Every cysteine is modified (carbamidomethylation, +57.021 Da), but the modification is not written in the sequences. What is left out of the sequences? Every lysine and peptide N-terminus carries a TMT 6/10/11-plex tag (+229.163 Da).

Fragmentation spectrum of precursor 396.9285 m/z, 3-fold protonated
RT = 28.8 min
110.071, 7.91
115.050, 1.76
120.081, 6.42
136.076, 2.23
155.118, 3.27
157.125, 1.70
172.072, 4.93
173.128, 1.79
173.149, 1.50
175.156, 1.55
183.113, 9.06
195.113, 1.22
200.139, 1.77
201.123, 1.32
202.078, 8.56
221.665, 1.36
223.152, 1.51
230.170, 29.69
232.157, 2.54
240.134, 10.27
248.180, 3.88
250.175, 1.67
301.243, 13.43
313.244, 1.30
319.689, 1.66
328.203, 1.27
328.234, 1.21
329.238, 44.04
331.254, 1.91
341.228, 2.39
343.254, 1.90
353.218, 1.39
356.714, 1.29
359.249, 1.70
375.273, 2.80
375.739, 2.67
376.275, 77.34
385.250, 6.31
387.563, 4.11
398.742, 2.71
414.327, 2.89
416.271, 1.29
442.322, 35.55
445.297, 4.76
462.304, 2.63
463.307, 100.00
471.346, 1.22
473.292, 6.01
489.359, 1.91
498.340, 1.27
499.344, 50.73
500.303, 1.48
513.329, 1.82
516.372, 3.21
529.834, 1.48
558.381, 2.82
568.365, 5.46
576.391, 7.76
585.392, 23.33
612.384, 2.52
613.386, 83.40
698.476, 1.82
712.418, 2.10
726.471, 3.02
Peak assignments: y(1) 376.275, y(2) 463.307, y(2)^2 232.157, y(3) 576.391, b(1) 329.238, b(2) 442.322, b(3) 499.344, b(4) 613.386, b(5) 726.471, y(1)-NH3 359.249, y(2)-H2O 445.297, y(2)-H2O^2 223.152, y(3)-H2O 558.381, a(1) 301.243, a(2) 414.327, a(3) 471.346, a(4) 585.392, a(5) 698.476, GN internal 172.072, LS-CO internal 173.128, LS-H2O internal 183.113, LS internal 201.123, cleaved tag 230.170
Sequence: VLGNLSK (near certain)
Molecular formula: C48[13C]8H99N11[15N]2O14; Calculated monoisotopic mass: 1187.7644 Da; Mass error: -0.6 ppm; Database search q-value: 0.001

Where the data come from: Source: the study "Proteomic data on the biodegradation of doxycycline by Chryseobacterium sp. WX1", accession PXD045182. The sample under study is from Chryseobacterium sp. P567. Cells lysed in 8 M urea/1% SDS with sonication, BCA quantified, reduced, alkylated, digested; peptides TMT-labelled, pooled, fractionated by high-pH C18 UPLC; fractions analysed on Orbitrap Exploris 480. The sample: strain: WX1; material: cells; time: 24 h; medium: doxycycline degradation medium. For digestion, trypsin was used. The instrument in this experiment was Orbitrap Exploris 480; ions were fragmented by HCD.